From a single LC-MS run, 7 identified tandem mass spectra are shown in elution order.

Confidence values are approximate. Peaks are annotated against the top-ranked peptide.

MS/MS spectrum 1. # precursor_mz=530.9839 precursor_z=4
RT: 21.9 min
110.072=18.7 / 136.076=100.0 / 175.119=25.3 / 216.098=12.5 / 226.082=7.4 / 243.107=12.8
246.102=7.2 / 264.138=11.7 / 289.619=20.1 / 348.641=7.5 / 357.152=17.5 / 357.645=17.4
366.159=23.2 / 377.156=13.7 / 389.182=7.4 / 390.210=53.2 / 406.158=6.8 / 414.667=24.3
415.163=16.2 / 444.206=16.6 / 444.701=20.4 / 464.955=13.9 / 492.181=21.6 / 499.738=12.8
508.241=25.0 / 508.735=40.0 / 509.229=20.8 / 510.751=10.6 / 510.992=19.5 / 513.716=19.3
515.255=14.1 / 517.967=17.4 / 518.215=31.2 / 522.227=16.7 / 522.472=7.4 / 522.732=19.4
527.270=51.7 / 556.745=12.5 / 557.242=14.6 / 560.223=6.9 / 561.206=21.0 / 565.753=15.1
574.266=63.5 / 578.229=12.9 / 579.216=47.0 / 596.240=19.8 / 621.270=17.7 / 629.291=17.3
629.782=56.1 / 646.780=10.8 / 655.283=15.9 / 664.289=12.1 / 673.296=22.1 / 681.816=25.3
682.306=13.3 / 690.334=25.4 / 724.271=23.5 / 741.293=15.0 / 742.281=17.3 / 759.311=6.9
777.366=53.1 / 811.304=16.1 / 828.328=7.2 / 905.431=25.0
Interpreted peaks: 175.119 [y1] | 390.210 [y3] | 527.270 [y4] | 264.138 [y4²⁺] | 690.334 [y5] | 777.366 [y6] | 389.182 [y6²⁺] | 905.431 [y7] | 574.266 [y9²⁺] | 681.816 [y11²⁺] | 509.229 [y12³⁺] | 596.240 [b5] | 759.311 [b6] | 673.296 [y5-NH3] | 444.206 [y7-H2O²⁺] | 444.701 [y7-NH3²⁺] | 508.241 [y8-H2O²⁺] | 508.735 [y8-NH3²⁺] | 565.753 [y9-NH3²⁺] | 629.291 [y10-H2O²⁺] | 629.782 [y10-NH3²⁺] | 377.156 [b3-NH3] | 492.181 [b4-NH3] | 246.102 [b4-H2O²⁺] | 578.229 [b5-H2O] | 579.216 [b5-NH3] | 289.619 [b5-H2O²⁺] | 741.293 [b6-H2O] | 742.281 [b6-NH3] | 828.328 [b7-H2O] | 414.667 [b7-H2O²⁺] | 415.163 [b7-NH3²⁺] | 216.098 [int(SQ)] | 243.107 [int(QN)] | 110.072 [imm(H)] | 136.076 [imm(Y)]
Leading candidate: QQHDSYSQNQQSYHSQR (prob. 0.99)
Protein: TATA-binding protein-associated factor 2N (TAF15, Q92804); Precursor neutral mass: 2119.906 Da; Order taken from the database: Q1-S5, S7-Q8, N9-Q10, S15-Q16

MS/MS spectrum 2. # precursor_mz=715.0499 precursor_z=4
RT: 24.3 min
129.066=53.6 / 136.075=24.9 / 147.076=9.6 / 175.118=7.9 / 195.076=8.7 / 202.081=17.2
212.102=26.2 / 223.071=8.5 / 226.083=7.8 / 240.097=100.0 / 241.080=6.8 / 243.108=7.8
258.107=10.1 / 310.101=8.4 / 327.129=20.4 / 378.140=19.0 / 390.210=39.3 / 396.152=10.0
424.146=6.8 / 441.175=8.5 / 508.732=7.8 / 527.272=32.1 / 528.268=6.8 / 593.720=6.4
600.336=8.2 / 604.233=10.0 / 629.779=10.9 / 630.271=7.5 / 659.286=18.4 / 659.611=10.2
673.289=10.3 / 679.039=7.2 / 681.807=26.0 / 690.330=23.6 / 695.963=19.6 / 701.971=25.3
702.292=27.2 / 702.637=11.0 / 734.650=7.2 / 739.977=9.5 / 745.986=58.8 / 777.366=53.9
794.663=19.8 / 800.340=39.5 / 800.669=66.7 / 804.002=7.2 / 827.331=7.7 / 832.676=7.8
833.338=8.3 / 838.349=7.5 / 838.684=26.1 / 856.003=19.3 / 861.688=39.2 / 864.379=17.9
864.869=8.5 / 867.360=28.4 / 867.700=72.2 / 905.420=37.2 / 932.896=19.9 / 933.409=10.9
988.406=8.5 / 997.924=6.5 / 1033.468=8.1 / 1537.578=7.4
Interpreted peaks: 175.118 [y1] | 390.210 [y3] | 527.272 [y4] | 690.330 [y5] | 777.366 [y6] | 905.420 [y7] | 1033.468 [y8] | 681.807 [y11²⁺] | 864.379 [y14²⁺] | 932.896 [y15²⁺] | 745.986 [y18³⁺] | 800.340 [y19³⁺] | 838.349 [y20³⁺] | 867.360 [y21³⁺] | 258.107 [b2] | 508.732 [y8-NH3²⁺] | 629.779 [y10-NH3²⁺] | 673.289 [y11-NH3²⁺] | 988.406 [y16-NH3²⁺] | 240.097 [b2-H2O] | 241.080 [b2-NH3] | 327.129 [b3-H2O] | 441.175 [b4-H2O] | 604.233 [b5-H2O] | 202.081 [int(SN)] | 243.108 [int(QN)] | 136.075 [imm(Y)] | 800.669 [y19³⁺ iso1] | 867.700 [y21³⁺ iso1]
Leading candidate: EQSNYDQQHDSYSQNQQSYHSQR (prob. 0.99)
Protein: TATA-binding protein-associated factor 2N (TAF15, Q92804); Precursor neutral mass: 2856.170 Da; Order taken from the database: E1-Q2, D6-Q8, D10-Y12, S13-N15, S21-Q22

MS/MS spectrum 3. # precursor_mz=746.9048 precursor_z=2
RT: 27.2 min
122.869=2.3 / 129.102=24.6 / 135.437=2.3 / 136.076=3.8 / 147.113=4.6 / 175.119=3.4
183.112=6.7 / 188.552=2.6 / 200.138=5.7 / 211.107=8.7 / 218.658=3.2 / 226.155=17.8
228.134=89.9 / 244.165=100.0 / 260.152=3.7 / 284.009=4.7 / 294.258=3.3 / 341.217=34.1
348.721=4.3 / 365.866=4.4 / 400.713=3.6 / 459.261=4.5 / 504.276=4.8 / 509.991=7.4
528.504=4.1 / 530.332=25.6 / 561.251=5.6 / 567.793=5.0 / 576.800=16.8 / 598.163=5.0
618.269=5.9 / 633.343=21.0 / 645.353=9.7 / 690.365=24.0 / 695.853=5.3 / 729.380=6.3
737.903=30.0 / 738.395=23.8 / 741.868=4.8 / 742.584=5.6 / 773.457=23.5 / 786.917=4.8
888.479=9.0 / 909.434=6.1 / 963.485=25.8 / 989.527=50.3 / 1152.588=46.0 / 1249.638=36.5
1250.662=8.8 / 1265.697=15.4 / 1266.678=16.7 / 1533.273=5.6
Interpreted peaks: 147.113 [y1] | 244.165 [y2] | 530.332 [y5] | 645.353 [y6] | 773.457 [y7] | 888.479 [y8] | 989.527 [y9] | 1152.588 [y10] | 576.800 [y10²⁺] | 1265.697 [y11] | 633.343 [y11²⁺] | 690.365 [y12²⁺] | 228.134 [b2] | 341.217 [b3] | 504.276 [b4] | 963.485 [b8] | 1249.638 [b11] | 129.102 [y1-H2O] | 226.155 [y2-H2O] | 567.793 [y10-H2O²⁺] | 211.107 [b2-NH3] | 200.138 [a2] | 737.903 [p-H2O²⁺] | 738.395 [p-NH3²⁺] | 136.076 [imm(Y)]
Leading candidate: INLYTDKDTGKPK (prob. 0.99)
Protein: TATA-binding protein-associated factor 2N (TAF15, Q92804); Precursor neutral mass: 1491.795 Da; Order taken from the database: T9-K11

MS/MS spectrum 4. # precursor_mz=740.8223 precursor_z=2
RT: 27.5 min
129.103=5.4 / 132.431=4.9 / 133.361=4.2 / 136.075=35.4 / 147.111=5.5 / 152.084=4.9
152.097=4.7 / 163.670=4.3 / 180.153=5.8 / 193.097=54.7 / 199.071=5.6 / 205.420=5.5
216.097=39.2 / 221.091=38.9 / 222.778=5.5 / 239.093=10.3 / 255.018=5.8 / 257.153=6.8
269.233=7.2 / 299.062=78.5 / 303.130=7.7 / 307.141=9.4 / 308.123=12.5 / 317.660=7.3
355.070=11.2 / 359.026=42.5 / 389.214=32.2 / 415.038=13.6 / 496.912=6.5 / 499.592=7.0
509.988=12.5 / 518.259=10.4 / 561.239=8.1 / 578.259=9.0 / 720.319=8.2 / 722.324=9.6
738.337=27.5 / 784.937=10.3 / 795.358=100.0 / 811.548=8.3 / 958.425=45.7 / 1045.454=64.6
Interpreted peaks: 147.111 [y1] | 389.214 [y3] | 518.259 [y4] | 738.337 [y6] | 795.358 [y7] | 958.425 [y8] | 1045.454 [y9] | 221.091 [b2] | 308.123 [b3] | 129.103 [y1-H2O] | 720.319 [y6-H2O] | 578.259 [y10-H2O²⁺] | 193.097 [a2] | 216.097 [int(SQ)] | 303.130 [int(SQS)] | 136.075 [imm(Y)]
Leading candidate: GYSQSYGGYENQK (prob. 0.99)
Protein: TATA-binding protein-associated factor 2N (TAF15, Q92804); Precursor neutral mass: 1479.630 Da; Order taken from the database: G1-Y2, G8-Y9, N11-Q12

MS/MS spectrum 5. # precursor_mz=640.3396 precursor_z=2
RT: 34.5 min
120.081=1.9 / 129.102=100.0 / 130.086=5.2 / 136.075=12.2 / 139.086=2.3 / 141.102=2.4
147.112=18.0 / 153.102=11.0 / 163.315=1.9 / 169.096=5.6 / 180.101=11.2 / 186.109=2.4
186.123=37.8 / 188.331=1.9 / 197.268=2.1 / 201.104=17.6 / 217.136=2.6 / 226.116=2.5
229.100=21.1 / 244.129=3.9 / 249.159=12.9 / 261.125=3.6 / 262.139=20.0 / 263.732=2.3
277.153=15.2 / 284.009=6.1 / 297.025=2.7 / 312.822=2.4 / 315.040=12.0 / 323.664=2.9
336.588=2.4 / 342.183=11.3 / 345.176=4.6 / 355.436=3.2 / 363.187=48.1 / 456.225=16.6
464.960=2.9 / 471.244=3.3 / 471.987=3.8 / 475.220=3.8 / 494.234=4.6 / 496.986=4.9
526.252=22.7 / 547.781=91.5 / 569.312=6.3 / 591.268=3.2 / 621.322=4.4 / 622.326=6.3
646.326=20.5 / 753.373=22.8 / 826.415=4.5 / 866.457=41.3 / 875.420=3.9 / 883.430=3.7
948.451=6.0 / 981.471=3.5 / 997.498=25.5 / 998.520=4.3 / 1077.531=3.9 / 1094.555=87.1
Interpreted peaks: 147.112 [y1] | 262.139 [y2] | 363.187 [y3] | 526.252 [y4] | 753.373 [y6] | 866.457 [y7] | 997.498 [y8] | 1094.555 [y9] | 547.781 [y9²⁺] | 186.123 [b2] | 129.102 [y1-H2O] | 130.086 [y1-NH3] | 244.129 [y2-H2O] | 345.176 [y3-H2O] | 621.322 [y5-H2O] | 1077.531 [y9-NH3] | 169.096 [b2-NH3] | 201.104 [int(PM-CO)] | 229.100 [int(PM)] | 249.159 [int(LY-CO)] | 277.153 [int(LY)] | 342.183 [int(PMI)] | 456.225 [int(PMIN)] | 569.312 [int(PMINL)] | 136.075 [imm(Y)]
Leading candidate: GKPMINLYTDK (prob. 0.99)
Protein: TATA-binding protein-associated factor 2N (TAF15, Q92804); Precursor neutral mass: 1278.665 Da; Order taken from the database: G1-K2, N6-L7

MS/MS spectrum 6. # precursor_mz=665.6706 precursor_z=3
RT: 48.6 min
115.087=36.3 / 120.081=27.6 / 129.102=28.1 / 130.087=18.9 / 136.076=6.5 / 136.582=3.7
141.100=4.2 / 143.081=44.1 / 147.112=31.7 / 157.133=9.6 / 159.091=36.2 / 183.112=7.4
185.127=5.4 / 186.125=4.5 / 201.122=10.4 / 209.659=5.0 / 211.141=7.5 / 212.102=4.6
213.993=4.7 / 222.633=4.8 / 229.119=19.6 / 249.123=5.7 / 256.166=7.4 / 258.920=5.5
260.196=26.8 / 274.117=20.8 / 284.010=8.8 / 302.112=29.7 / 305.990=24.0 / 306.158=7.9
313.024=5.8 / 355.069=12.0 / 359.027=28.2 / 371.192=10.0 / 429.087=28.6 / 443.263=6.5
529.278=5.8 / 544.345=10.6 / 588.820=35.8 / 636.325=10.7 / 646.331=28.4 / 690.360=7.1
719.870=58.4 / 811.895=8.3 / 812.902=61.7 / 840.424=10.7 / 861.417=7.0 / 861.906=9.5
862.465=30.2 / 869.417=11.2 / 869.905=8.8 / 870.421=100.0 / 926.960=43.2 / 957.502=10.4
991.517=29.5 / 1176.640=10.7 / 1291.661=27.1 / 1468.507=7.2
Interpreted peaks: 862.465 [y8] | 991.517 [y9] | 1176.640 [y11] | 588.820 [y11²⁺] | 1291.661 [y12] | 646.331 [y12²⁺] | 719.870 [y13²⁺] | 812.902 [y14²⁺] | 870.421 [y15²⁺] | 926.960 [y16²⁺] | 143.081 [b2] | 256.166 [b3] | 371.192 [b4] | 861.417 [y15-H2O²⁺] | 861.906 [y15-NH3²⁺] | 115.087 [a2] | 157.133 [int(AI-CO)] | 185.127 [int(AI)] | 186.125 [int(GK)] | 201.122 [int(ID-CO)] | 229.119 [int(ID)] | 274.117 [int(DW-CO)] | 302.112 [int(DW)] | 120.081 [imm(F)] | 159.091 [imm(W)]
Leading candidate: AAIDWFDGKEFSGN(deam)PIKV (prob. 0.90)
Protein: RNA-binding protein FUS (FUS, P35637); Precursor neutral mass: 1993.990 Da; Order taken from the database: G8-K9, F11-V18

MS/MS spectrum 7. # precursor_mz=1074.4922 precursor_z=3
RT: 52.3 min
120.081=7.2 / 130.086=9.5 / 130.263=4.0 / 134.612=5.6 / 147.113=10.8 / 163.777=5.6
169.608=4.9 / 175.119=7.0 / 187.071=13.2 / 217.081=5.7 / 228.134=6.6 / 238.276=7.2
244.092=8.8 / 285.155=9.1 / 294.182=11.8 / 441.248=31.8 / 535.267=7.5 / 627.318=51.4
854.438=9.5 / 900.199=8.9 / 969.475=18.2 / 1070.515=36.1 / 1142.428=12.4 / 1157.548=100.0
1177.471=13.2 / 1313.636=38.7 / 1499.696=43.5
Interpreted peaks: 147.113 [y1] | 294.182 [y2] | 441.248 [y3] | 627.318 [y5] | 854.438 [y7] | 969.475 [y8] | 1070.515 [y9] | 1157.548 [y10] | 1313.636 [y12] | 1499.696 [y14] | 217.081 [b2] | 1177.471 [b11] | 130.086 [y1-NH3] | 187.071 [int(GE)] | 228.134 [int(VQ)] | 244.092 [int(DQ)] | 285.155 [int(VQG)] | 120.081 [imm(F)]
Leading candidate: SESDNSDNNTIFVQGLGEGVSTDQVGEFFK via the M+1 peak (prob. 0.90)
Protein: TATA-binding protein-associated factor 2N (TAF15, Q92804); Precursor neutral mass: 3220.455 Da (M+1 peak); Order taken from the database: S1-E2, S3-I11, F12-L16, G17-E18, G19-V20, Q24-V25, G26-E27

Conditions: The sample was obtained from Homo sapiens. How were the ions fragmented? By HCD.